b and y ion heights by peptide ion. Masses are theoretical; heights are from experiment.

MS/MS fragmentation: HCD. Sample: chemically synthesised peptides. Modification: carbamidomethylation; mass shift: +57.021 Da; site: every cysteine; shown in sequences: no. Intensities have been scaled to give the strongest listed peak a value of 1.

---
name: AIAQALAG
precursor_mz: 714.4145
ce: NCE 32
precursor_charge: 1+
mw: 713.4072
x: [147.076,185.128,256.166,384.224,455.261,568.345]
rel: [0.07,0.72,0.67,0.68,1.00,0.21]
assignment: ["y2","b2","b3","b4","b5","b6"]

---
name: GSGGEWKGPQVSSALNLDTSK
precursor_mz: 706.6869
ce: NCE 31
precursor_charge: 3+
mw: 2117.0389
x: [145.061,147.113,202.082,234.145,259.104,335.193,388.146,450.219,492.730,542.265,563.304,574.226,677.346,702.321,759.342,772.918,790.430,861.468,865.957,930.479,948.500,958.989,984.453,987.500,1035.532,1083.522,1134.600,1416.733]
rel: [0.24,0.28,0.03,0.22,0.07,0.31,0.10,0.34,0.10,0.05,0.28,0.12,0.76,0.14,0.10,0.21,0.69,0.48,0.22,0.16,0.64,0.14,0.29,0.29,1.00,0.16,0.28,0.12]
assignment: ["b2","y1","b3","y2","b4","y3","b5","y4","b10 2+","b11 2+","y5","b6","y6","b7","b8","y15 2+","y7","y8","y16 2+","y17 2+","y9","y18 2+","b10","y19 2+","y10","b11","y11","y14"]

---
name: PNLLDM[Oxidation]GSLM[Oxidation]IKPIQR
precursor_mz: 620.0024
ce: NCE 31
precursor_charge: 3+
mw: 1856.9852
x: [175.119,212.103,257.161,303.178,321.208,325.187,416.262,438.271,451.268,507.810,513.314,553.298,579.837,641.409,653.354,710.868,754.493,767.410,823.952,844.387,880.974,901.529,957.471,1014.613,1158.666]
rel: [0.12,0.81,0.02,0.03,0.02,0.48,0.02,0.07,0.07,0.05,1.00,0.09,0.19,0.28,0.25,0.43,0.18,0.36,0.23,0.05,0.16,0.10,0.04,0.04,0.06]
assignment: ["y1","b2","y4 2+","y2","y5 2+","b3","y3","b4","y7 2+","y8 2+","y4","b5","y10 2+","y5","y11 2+","y12 2+","y6","y13 2+","y14 2+","b8","y15 2+","y7","b9","y8","y10"]

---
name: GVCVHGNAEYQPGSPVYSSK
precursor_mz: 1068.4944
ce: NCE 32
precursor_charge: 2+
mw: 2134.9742
x: [147.113,157.097,234.145,317.128,321.177,416.196,484.240,525.267,553.255,610.277,680.361,724.320,767.393,795.357,824.415,860.900,921.468,924.399,990.449,1049.526,1087.463,1212.589,1215.521,1341.632,1369.595,1412.669,1456.627,1526.712,1583.734,1652.749,1720.792]
rel: [0.05,0.03,0.16,0.31,0.30,0.04,0.35,0.20,0.26,0.13,0.54,0.12,0.11,0.12,0.07,0.19,1.00,0.26,0.04,0.04,0.18,0.11,0.51,0.07,0.04,0.06,0.13,0.04,0.13,0.06,0.07]
assignment: ["y1","b2","y2","b3","y3","b4","y4","y10 2+","b5","b6","y6","b7","y7","b8","y8","y16 2+","y9","b9","y18 2+","y10","b10","y11","b11","y12","b13","y13","b14","y14","y15","b16","y16"]

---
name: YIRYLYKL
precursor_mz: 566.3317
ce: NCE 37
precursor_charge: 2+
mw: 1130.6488
x: [132.102,260.197,277.155,433.256,596.319,709.403,855.509,872.466,1000.561]
rel: [0.31,0.39,0.09,0.49,0.48,1.00,0.09,0.85,0.11]
assignment: ["y1","y2","b2","b3","b4","b5","y6","b6","b7"]